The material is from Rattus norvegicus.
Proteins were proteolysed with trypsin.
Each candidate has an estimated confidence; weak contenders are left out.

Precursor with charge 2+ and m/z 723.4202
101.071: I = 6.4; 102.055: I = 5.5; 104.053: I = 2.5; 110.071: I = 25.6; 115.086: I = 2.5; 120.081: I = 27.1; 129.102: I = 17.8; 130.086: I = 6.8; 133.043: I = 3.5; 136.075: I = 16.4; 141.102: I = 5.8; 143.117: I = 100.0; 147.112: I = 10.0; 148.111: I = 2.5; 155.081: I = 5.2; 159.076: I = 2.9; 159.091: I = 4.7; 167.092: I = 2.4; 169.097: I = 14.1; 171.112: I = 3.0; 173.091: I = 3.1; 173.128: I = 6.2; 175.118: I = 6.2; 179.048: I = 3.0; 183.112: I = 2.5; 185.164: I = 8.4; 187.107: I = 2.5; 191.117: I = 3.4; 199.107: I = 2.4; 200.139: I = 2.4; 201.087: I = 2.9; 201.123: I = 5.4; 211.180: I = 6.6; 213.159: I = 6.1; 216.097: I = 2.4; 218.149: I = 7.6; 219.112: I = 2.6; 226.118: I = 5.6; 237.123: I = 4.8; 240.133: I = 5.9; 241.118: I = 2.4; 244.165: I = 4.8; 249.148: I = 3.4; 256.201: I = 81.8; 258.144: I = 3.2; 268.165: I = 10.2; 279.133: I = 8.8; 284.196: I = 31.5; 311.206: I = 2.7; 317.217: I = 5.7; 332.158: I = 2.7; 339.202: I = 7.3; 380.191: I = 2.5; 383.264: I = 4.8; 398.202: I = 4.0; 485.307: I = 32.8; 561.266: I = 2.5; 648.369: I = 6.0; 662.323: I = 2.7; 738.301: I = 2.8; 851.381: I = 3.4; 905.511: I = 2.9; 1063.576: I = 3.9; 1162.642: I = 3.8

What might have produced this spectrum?
[Carbamidomethyl]-LLVSAGSLYPAVAK (90%)

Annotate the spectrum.
147.11: y1, 218.15: y2, 317.22: y3, 485.31: y5, 648.37: y6, 905.51: y9, 1063.58: y11, 1162.64: y12, 171.11: b1, 284.20: b2, 383.26: b3, 129.10: y1-H2O, 130.09: y1-NH3, 200.14: y2-H2O, 201.12: y2-NH3, 143.12: a1, 256.20: a2, 141.10: internal-PA-CO, 159.08: internal-SA, 169.10: internal-PA, 185.16: internal-LV-CO, 187.11: internal-VS, 213.16: internal-LV, 216.10: internal-SAG, 240.13: internal-VSA-H2O, 258.14: internal-VSA, 268.17: internal-PAV, 332.16: internal-YPA, 339.20: internal-PAVA, 136.08: immonium Y

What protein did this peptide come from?
Complement C4 (C4, P08649), residues 443 to 456; the same sequence is also encoded elsewhere (other genes: 2).

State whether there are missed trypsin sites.
None present.